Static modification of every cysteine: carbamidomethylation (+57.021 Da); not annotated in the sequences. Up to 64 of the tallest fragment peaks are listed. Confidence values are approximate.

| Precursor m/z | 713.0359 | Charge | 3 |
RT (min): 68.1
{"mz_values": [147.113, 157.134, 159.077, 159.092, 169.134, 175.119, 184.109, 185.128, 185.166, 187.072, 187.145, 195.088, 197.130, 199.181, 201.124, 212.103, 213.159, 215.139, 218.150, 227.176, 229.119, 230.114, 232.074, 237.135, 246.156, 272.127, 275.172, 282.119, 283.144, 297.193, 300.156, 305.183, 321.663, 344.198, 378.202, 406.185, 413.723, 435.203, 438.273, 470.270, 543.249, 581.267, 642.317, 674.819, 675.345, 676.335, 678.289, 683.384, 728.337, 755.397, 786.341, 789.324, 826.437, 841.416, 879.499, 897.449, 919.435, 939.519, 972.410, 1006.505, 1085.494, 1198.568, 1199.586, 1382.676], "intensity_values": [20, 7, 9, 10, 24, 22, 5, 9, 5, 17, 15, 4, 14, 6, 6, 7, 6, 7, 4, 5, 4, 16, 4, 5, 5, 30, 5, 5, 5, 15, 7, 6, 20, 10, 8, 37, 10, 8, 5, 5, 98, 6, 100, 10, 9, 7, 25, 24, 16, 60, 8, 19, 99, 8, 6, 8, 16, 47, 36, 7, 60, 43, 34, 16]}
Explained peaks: y1 +R = 175.119, y2 +A = 246.156, y3 +C = 406.185, y4 +H = 543.249, y4^2 = 272.127, y5 +V = 642.317, y5^2 = 321.663, y6 +I = 755.397, y6^2 = 378.202, y7 +A = 826.437, y7^2 = 413.723, y8 +L = 939.519, y8^2 = 470.270, b2 +GE = 187.072, b3 +L = 300.156, b6 +SGH = 581.267, b7 +F = 728.337, b9 +ED = 972.410, b10 +L = 1085.494, b11 +L = 1198.568, b13 +LA = 1382.676, a2 = 159.077, LA-CO internal = 157.134, LA internal = 185.128, IV-CO internal = 185.166, GH internal = 195.088, LL-CO internal = 199.181, LS internal = 201.124, IV internal = 213.159, LL internal = 227.176, DL internal = 229.119, CA internal = 232.074, VH internal = 237.135, SGH internal = 282.119
Putative peptide: GELSGHFEDLLLAIVHCAR, probability 99%
PTMs: only the fixed ones
Molecular formula: C94H149N27O28S
Calculated monoisotopic mass: 2136.0786 Da
Error: +3.4 ppm
Backbone bonds with an ion: 14 of 18
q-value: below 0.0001
Order not shown by the fragments: G1-E2, S4-H6, E8-D9

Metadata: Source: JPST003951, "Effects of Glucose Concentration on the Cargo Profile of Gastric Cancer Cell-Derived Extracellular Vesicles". Sample organism: Mus musculus. Experimental condition: strain: GAN-KP gastric cancer cells; material: extracellular vesicles from conditioned medium. Digest: trypsin. Acquisition instrument: Q Exactive.